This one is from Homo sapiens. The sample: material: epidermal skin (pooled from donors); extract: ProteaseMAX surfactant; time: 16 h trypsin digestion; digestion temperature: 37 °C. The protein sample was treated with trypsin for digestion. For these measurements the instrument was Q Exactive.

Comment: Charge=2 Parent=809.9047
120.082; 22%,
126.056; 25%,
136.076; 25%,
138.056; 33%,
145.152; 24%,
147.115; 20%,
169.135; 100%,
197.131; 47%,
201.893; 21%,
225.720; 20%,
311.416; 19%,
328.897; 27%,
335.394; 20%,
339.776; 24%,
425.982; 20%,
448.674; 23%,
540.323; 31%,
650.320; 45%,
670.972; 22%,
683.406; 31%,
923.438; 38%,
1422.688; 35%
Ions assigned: y(1)+ at 147.115 | y(8)+ at 650.320 | y(10)+ at 923.438 | y(16)+ at 1422.688 | b(2)+ at 197.131 | a(2)+ at 169.135
Proposed sequence: PVGTGGVQLC(+57.02)GGGSTGSK
Estimated confidence: 60%
Next best: other, probability 40%
Observed mass: 1617.795 Da